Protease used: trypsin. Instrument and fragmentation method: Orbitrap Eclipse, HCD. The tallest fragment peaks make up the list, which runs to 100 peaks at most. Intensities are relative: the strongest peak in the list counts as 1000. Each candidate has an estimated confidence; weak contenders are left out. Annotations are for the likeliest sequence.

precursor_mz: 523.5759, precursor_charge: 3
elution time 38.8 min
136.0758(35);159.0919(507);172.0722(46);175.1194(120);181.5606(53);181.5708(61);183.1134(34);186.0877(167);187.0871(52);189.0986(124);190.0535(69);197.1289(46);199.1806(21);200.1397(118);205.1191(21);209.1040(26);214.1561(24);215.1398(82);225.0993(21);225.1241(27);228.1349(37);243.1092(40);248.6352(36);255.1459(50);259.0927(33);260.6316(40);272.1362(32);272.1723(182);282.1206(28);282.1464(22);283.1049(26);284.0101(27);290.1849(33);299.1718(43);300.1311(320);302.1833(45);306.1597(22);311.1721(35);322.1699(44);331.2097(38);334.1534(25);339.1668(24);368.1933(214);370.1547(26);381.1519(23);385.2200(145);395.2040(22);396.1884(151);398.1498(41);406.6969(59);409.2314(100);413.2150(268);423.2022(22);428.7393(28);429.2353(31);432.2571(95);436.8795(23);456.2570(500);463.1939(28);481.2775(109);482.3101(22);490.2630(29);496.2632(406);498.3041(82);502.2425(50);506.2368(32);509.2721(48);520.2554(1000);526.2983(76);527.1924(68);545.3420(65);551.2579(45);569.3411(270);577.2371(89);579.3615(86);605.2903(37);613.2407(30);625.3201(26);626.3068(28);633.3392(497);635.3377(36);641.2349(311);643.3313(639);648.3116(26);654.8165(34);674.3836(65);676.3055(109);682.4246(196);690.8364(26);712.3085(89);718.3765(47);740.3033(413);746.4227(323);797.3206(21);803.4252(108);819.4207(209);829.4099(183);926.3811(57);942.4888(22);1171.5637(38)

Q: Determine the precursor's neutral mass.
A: 1567.706 Da. Working: subtract the proton mass 1.00728 from the m/z, then multiply by 3.

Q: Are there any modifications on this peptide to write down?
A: Yes, the peptide carries acetylation on the N-terminus and oxidation on M1.

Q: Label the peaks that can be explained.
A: 175.12: y1 | 272.17: y2 | 409.23: y3 | 205.12: y3^2 | 496.26: y4 | 248.64: y4^2 | 643.33: y5 | 322.17: y5^2 | 829.41: y6 | 1171.56: y9 | 654.82: y10^2 | 436.88: y10^3 | 190.05: b1 | 398.15: b3 | 527.19: b4 | 641.23: b5 | 740.30: b6 | 926.38: b7 | 255.15: y2-NH3 | 625.32: y5-H2O | 626.31: y5-NH3 | 406.70: y6-NH3^2 | 334.15: b3-CH4SO | 463.19: b4-CH4SO | 577.24: b5-CH4SO | 676.31: b6-CH4SO | 370.15: a3 | 613.24: a5 | 712.31: a6 | 502.24: precursor-CH4SO^3 | 381.15: int(HEN) | 520.26: int(VWFS) | 159.09: imm. W

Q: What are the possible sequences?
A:
#1 [Acetyl]-M[Oxidation]AHENVWFSHPR [99%]
Probably mixed in: NITLDVSER (2+), giving 228.13: b2 | 490.26: y4 | 605.29: y5 | 718.38: y6 | 819.42: y7